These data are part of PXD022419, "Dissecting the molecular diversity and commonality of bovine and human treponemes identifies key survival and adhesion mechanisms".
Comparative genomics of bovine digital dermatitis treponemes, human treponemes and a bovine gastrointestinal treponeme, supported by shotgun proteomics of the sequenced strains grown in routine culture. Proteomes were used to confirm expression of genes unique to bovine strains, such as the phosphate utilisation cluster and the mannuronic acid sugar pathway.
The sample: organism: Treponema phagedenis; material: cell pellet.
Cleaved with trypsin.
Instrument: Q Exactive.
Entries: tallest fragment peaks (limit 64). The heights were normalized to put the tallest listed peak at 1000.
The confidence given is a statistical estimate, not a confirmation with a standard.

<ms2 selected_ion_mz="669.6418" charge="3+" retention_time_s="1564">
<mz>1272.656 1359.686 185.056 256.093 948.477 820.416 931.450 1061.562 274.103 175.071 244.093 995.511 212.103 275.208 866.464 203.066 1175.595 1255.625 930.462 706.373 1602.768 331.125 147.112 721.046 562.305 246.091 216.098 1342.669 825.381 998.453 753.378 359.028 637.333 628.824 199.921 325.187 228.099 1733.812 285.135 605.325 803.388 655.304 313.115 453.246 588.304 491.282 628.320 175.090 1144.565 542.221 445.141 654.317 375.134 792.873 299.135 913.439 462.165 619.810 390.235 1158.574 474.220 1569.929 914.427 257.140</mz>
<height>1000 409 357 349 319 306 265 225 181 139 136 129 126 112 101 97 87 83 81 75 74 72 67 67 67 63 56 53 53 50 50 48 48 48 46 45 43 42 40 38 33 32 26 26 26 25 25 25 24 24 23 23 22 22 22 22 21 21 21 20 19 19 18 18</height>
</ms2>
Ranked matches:
#1 DSAMNESPNIQNTNTDKK (near certain)
Modifications: none
Theoretical neutral mass: 2005.9011 Da
Precursor error: +1.2 ppm
Bond coverage: 15 of 17
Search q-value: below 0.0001
Observed mass: 2005.904 Da
Order not fixed by the main ion series: D1-S2, N5-E6
Peak annotations: y1 147.112, y2 275.208, y3 390.235, y4 491.282, y5 605.325, y6 706.373, y7 820.416, y8 948.477, y9 1061.562, y10 1175.595, y10^2+ 588.304, y11 1272.656, y12 1359.686, y14 1602.768, y15 1733.812, b2 203.066, b3 274.103, y7-NH3 803.388, y8-H2O 930.462, y8-NH3 931.450, y10-NH3 1158.574, y11-NH3 1255.625, y11-NH3^2+ 628.320, y12-NH3 1342.669, b2-H2O 185.056, b3-H2O 256.093, a2 175.071, PN internal 212.103, NT internal 216.098, NE internal 244.093, MN internal 246.091, SPN internal 299.135, NES-H2O internal 313.115, PNI internal 325.187, NES internal 331.125, MNE internal 375.134, PNIQ internal 453.246, MNES internal 462.165